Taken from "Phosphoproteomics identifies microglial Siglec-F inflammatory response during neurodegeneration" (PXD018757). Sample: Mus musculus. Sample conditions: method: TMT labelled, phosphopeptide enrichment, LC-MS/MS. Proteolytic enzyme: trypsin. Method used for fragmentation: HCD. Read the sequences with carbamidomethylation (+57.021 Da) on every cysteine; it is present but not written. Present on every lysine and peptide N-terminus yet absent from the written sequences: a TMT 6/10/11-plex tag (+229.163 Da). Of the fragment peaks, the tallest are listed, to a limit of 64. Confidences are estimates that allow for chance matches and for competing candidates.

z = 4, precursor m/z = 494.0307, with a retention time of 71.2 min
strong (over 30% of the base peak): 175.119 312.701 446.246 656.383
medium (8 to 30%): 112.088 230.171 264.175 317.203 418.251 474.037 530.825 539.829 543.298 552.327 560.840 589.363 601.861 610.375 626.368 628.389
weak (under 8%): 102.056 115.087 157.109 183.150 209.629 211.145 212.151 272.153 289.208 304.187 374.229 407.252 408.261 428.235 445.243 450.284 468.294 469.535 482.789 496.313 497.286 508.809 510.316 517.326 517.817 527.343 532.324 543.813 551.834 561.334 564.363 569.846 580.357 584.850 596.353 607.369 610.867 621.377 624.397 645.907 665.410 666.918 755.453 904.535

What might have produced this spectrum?
SEPLVSGIRT(+79.97)PPVRR
Certainty: 0.98

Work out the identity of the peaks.
102.06 (immonium E); 112.09 (immonium R-NH3); 157.11 (y1-H2O); 175.12 (y1); 183.15 (int(PL-CO)); 211.15 (int(PL)); 230.17 (tag ion); 264.18 (y4²⁺); 289.21 (a1); 304.19 (y5-NH3²⁺); 312.70 (y5²⁺); 317.20 (b1); 418.25 (a2); 428.24 (b2-H2O); 446.25 (b2); 450.28 (int(PPVR)); 469.54 (parent-H3PO4⁴⁺); 510.32 (y4-NH3); 517.33 (y9-H3PO4²⁺); 527.34 (y4); 543.30 (b3); 560.84 (y10-H3PO4²⁺); 584.85 (b9²⁺); 607.37 (y5-NH3); 610.38 (y11-H3PO4²⁺); 624.40 (y5); 626.37 (b10-H3PO4²⁺); 628.39 (a4); 656.38 (b4); 666.92 (y12-H3PO4²⁺); 755.45 (b5)

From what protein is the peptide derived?
Phosphatase and actin regulator 3 (Phactr3, Q8BYK5), residues 49 to 63.

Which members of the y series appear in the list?
y1, y4 and y5.